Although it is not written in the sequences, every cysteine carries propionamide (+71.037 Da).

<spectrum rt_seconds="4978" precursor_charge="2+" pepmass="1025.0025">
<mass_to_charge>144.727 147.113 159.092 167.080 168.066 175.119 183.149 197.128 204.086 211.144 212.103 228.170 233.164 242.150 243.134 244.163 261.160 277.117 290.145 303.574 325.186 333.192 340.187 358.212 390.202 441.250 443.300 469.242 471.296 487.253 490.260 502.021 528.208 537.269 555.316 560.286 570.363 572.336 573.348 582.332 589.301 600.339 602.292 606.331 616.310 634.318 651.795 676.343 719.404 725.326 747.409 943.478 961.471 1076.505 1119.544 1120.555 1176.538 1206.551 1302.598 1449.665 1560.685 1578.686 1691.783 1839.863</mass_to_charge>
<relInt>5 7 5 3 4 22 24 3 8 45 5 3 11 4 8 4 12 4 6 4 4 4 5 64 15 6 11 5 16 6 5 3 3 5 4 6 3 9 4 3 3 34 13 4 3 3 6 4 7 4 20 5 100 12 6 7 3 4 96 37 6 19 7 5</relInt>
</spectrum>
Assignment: PLFLEFPEDPSTWTVDR
Conf.: confident, 99%
Modifications: none | Chemical formula: C96H137N21O29 | Theoretical neutral mass: 2047.9891 Da | Explained intensity: 79% | Protein: Lysosomal alpha-glucosidase (GAA, Q9MYM4) | Position in protein: 713-729 | Taxon: Bos taurus | Precursor neutral mass: 2047.990 Da | Stretches of unproven order: P1-L2, P7-E8, P10-T12, T14-V15
Annotated peaks:
- 159.092: imm W
- 175.119: y(1)
- 183.149: a(2)
- 211.144: b(2)
- 233.164: LF-CO internal
- 243.134: LE internal
- 261.160: LF internal
- 277.117: EF internal
- 290.145: y(2)
- 358.212: b(3)
- 390.202: FLE internal
- 443.300: a(4)
- 471.296: b(4)
- 487.253: LEFP internal
- 490.260: y(4)
- 537.269: FLEF internal
- 582.332: b(5)-H2O
- 600.339: b(5)
- 651.795: y(11)^2
- 676.343: y(5)
- 725.326: y(12)^2
- 747.409: b(6)
- 943.478: y(8)-H2O
- 961.471: y(8)
- 1076.505: y(9)
- 1302.598: y(11)
- 1449.665: y(12)
- 1560.685: y(13)-H2O
- 1578.686: y(13)
- 1691.783: y(14)

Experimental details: The material is from Bos taurus. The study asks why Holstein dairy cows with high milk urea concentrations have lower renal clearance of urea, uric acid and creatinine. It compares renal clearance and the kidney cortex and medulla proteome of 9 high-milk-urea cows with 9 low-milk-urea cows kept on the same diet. Sample conditions: strain: German Holstein; material: kidney cortex and medulla; medium: total mixed ration, 15% crude protein. Enzyme: trypsin. For these measurements the instrument was Q Exactive HF.